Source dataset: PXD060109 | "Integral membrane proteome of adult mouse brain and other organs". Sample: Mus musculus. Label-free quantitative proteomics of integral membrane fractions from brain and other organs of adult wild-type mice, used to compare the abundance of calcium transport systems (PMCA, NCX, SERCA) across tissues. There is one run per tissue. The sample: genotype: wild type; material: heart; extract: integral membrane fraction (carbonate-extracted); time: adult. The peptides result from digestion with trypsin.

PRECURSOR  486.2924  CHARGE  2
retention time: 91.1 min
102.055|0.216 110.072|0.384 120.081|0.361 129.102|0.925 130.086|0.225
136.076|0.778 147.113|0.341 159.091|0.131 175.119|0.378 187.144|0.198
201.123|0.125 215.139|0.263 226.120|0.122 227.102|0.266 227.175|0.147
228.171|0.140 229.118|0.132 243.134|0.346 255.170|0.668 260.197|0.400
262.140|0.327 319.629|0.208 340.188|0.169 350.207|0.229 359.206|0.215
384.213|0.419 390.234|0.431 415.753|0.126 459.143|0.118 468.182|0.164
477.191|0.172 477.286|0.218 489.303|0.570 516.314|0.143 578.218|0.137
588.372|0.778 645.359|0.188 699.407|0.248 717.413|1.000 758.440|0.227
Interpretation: (+27.99)-ILEVVKDK - high, 85%
PTMs: formylation on the N-terminus
Formula: C44H78N10O14
Monoisotopic mass: 970.5699 Da
Backbone bonds with an ion: 7 of 7
From protein: Cytochrome c oxidase subunit 5A, mitochondrial (Cox5a, P12787)
Location: 104-111
Taxon: Mus musculus
Order not fixed by the main ion series: none
What each peak is: 147.113 (y1) | 262.140 (y2) | 390.234 (y3) | 489.303 (y4) | 588.372 (y5) | 717.413 (y6) | 415.753 (y7²⁺) | 255.170 (b2) | 384.213 (b3) | 129.102 (y1-H2O) | 130.086 (y1-NH3) | 699.407 (y6-H2O) | 350.207 (y6-H2O²⁺) | 227.175 (a2) | 477.286 (precursor-H2O²⁺) | 201.123 (EV-CO internal) | 215.139 (LE-CO internal) | 228.171 (VK internal) | 229.118 (EV internal) | 243.134 (LE internal) | 102.055 (E immonium)